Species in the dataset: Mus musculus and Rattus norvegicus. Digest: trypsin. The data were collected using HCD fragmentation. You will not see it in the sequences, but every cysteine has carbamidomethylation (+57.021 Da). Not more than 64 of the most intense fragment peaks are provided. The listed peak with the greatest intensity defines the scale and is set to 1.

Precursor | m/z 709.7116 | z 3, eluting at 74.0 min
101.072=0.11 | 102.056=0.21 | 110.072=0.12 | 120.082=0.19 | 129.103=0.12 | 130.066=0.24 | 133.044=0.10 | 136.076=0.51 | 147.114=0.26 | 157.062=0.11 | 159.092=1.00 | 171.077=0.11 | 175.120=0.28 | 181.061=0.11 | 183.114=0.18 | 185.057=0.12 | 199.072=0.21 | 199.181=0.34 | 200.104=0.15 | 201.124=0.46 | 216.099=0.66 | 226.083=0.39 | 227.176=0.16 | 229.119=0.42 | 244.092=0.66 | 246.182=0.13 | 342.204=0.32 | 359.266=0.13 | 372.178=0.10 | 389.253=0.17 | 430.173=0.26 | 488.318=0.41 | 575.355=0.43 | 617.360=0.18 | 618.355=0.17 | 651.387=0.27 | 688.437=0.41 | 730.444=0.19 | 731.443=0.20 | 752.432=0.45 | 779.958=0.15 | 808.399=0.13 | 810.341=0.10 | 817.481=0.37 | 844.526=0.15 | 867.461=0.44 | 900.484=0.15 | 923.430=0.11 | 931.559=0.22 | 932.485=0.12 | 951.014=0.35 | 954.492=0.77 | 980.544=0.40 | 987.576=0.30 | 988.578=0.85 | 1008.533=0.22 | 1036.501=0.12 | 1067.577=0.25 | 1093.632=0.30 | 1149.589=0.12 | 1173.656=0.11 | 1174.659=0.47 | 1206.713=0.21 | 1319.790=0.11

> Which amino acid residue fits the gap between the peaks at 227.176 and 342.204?
The peaks are 115.028 apart, matching aspartate (D) with residue mass 115.027.

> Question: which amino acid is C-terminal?
R, arginine.

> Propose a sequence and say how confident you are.
LLDLYGWAQLSDTYVTLR
Assignment confidence: very strong

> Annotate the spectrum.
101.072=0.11 Imm-Q | 102.056=0.21 n/a | 110.072=0.12 n/a | 120.082=0.19 n/a | 129.103=0.12 n/a | 130.066=0.24 n/a | 133.044=0.10 n/a | 136.076=0.51 Imm-Y | 147.114=0.26 n/a | 157.062=0.11 n/a | 159.092=1.00 Imm-W | 171.077=0.11 n/a | 175.120=0.28 y1 | 181.061=0.11 n/a | 183.114=0.18 n/a | 185.057=0.12 n/a | 199.072=0.21 n/a | 199.181=0.34 a2 | 200.104=0.15 n/a | 201.124=0.46 n/a | 216.099=0.66 n/a | 226.083=0.39 n/a | 227.176=0.16 b2 | 229.119=0.42 n/a | 244.092=0.66 n/a | 246.182=0.13 n/a | 342.204=0.32 b3 | 359.266=0.13 n/a | 372.178=0.10 n/a | 389.253=0.17 y3 | 430.173=0.26 n/a | 488.318=0.41 y4 | 575.355=0.43 n/a | 617.360=0.18 n/a | 618.355=0.17 b5 | 651.387=0.27 y5 | 688.437=0.41 n/a | 730.444=0.19 n/a | 731.443=0.20 n/a | 752.432=0.45 y6 | 779.958=0.15 n/a | 808.399=0.13 n/a | 810.341=0.10 n/a | 817.481=0.37 n/a | 844.526=0.15 n/a | 867.461=0.44 y7 | 900.484=0.15 n/a | 923.430=0.11 n/a | 931.559=0.22 n/a | 932.485=0.12 b8 | 951.014=0.35 n/a | 954.492=0.77 y8 | 980.544=0.40 n/a | 987.576=0.30 n/a | 988.578=0.85 n/a | 1008.533=0.22 n/a | 1036.501=0.12 n/a | 1067.577=0.25 y9 | 1093.632=0.30 n/a | 1149.589=0.12 n/a | 1173.656=0.11 n/a | 1174.659=0.47 n/a | 1206.713=0.21 n/a | 1319.790=0.11 n/a
Likely also present: NEWGSLLEELVK (2+), giving y1 147.114, b2 244.092, y2 246.182, y3 359.266, b3 430.173, y9 987.576, y10 1173.656